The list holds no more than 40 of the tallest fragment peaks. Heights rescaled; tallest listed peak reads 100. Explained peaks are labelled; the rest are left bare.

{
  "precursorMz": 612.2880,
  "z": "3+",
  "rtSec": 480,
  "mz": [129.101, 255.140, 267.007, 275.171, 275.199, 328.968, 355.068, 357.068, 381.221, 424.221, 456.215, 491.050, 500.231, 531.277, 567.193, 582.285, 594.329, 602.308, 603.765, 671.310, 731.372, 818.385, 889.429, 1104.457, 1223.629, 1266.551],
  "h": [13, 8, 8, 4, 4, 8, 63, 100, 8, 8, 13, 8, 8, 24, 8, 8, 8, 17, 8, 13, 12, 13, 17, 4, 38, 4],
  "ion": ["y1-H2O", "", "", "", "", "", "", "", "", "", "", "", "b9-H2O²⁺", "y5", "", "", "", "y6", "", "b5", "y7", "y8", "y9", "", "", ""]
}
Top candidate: HQIEYSTSASEAPAESK
Assignment confidence: strong
Lower-ranked matches: none
Elemental formula: C77H119N21O31
Calculated monoisotopic mass: 1833.8381 Da
Precursor mass error: +2.2 ppm
Intensity explained: 27%
Measured neutral mass: 1833.842 Da
Residues whose order the peaks leave open: H1-Y5, S6-S8, P13-K17

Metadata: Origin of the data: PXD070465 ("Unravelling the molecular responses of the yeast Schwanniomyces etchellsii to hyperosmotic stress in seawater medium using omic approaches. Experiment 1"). Experimental condition: organism: Schwanniomyces etchellsii; strain: CECT 11406; material: yeast cells. Proteins were digested with trypsin. The measurements were made on TripleTOF 6600+.